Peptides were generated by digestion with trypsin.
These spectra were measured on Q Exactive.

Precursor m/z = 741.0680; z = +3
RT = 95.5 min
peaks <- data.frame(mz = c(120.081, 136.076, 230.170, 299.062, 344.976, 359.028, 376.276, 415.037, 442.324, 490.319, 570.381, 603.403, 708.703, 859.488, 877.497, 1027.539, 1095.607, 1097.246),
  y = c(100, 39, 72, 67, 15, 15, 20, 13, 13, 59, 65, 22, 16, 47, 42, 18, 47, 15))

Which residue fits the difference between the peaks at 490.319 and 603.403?
A residue mass of 113.084, that of leucine or isoleucine (L/I), matches the observed gap of 113.084.

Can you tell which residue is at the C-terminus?
K (lysine).

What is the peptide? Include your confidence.
[TMT6plex]-LVQYGSFAVTC[Carbamidomethyl]YLNK[TMT6plex]
Probability correct: 0.99
Alternative assignments: none found

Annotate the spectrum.
  120.081 Imm-F
  230.170 cleaved tag
  570.381 b3
  490.319 y2
  859.488 b6-H2O
  1095.607 b8
  877.497 b6
  136.076 Imm-Y
  603.403 y3
  376.276 y1
  1027.539 y6
  442.324 b2